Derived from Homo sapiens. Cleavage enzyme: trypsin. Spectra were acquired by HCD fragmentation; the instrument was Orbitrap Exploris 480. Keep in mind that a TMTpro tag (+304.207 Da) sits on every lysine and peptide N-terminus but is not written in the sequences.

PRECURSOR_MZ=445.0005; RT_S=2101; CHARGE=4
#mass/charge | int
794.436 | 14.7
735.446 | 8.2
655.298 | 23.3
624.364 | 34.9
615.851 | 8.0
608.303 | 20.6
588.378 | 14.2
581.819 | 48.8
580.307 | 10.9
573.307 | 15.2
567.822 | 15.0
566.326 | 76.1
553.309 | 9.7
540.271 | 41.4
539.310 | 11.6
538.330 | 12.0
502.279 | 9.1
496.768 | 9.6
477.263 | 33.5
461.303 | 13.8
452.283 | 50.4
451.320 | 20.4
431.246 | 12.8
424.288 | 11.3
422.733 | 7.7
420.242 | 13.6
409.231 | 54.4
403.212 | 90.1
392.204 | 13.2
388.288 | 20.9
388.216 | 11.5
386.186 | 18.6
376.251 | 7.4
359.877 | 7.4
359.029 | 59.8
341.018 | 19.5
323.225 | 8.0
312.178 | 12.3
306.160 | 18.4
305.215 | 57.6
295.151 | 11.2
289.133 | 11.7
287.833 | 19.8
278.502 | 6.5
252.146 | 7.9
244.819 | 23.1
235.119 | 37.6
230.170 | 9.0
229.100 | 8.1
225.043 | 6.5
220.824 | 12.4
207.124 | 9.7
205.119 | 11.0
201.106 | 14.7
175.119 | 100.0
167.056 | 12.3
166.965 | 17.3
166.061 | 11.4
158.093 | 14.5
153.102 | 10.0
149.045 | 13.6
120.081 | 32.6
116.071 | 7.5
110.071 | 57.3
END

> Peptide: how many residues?
The peptide is 12 residues long.

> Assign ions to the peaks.
175.12 y1 +R, 306.16 y2 +M, 403.21 y3 +P, 502.28 y4 +V, 244.82 b3+++ +RRD, 431.25 b4++ +E, 287.83 b4+++, 496.77 b5++ +M, 553.31 b6++ +L, 581.82 b7++ +G, 388.22 b7+++, 158.09 y1-NH3, 289.13 y2-NH3, 386.19 y3-NH3, 422.73 b4-NH3++, 573.31 b7-NH3++, 305.22 tag ion

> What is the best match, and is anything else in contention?
RRDEMLGLVPMR
Est. probability: 0.99

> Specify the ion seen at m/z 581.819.
Ion b7++ is the peak at m/z 581.819: the first 7 residues (RRDEMLG), charge 2+.

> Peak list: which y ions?
y1, y2, y3 and y4.

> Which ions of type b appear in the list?
b3, b4, b5, b6 and b7.